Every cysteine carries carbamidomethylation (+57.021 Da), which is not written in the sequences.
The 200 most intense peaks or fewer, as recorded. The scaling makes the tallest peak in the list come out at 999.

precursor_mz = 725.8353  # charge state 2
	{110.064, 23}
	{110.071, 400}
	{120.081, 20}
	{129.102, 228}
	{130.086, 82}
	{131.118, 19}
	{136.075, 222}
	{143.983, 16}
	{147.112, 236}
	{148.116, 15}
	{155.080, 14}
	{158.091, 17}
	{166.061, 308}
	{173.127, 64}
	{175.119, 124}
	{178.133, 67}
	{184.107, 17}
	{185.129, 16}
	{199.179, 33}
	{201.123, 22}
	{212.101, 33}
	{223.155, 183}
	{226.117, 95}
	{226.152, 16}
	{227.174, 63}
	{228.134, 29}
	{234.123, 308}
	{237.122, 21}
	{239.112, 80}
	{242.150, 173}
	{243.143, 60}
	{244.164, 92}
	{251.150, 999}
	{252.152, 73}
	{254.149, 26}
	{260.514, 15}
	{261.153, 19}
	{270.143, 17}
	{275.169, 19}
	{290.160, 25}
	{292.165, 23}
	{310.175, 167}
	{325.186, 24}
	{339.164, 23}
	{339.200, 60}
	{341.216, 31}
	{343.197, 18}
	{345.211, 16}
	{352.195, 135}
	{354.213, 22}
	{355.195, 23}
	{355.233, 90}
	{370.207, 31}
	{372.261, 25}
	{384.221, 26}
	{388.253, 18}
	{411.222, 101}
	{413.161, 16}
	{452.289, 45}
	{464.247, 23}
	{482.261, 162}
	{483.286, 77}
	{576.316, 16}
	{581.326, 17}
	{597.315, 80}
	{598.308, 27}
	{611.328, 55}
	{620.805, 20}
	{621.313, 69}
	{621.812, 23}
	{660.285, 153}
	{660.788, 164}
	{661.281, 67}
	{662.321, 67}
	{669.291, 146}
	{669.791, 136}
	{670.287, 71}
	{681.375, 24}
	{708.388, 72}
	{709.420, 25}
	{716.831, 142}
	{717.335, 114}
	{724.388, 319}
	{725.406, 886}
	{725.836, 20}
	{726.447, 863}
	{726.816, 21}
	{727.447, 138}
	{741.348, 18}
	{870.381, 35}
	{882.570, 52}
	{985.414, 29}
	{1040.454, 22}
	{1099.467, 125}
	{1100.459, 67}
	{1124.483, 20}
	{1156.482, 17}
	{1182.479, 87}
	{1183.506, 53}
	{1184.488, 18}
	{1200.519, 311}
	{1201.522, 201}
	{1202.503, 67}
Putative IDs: {"LHTNDECVATYK": "99%"}
Formula: C61H95N17O22S
Calculated mass: 1449.6558 Da
Cleavages seen: 10 of 11
Protein: Aminoacyl tRNA synthase complex-interacting multifunctional protein 1 (AIMP1, Q12904)
Protein positions: 278-289
Protein's organism: Homo sapiens
Annotation:
110.07 immonium H
129.10 y1-H2O
130.09 y1-NH3
136.08 immonium Y
147.11 y1
148.12 y1 iso1
223.16 a2
239.11 HT internal
251.15 b2
252.15 b2 iso1
292.17 y2-H2O
310.18 y2
352.20 b3
411.22 y3
464.25 y4-H2O
482.26 y4
581.33 y5
660.29 y11-H2O(2+)
660.79 y11-H2O(2+) iso1
669.29 y11(2+)
669.79 y11(2+) iso1
670.29 y11(2+) iso2
716.83 parent-H2O(2+)
717.34 parent-H2O(2+) iso1
725.84 parent(2+)
741.35 y6
985.41 y8
1040.45 b9
1099.47 y9
1200.52 y10
1201.52 y10 iso1

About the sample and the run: The analysed material came from Homo sapiens. Sample conditions: run type: fraction series; strain: HCCLM3; material: cells; health: hepatocellular carcinoma; method: Q Exactive, data-dependent LC-MS/MS. Fragment ions were generated by HCD.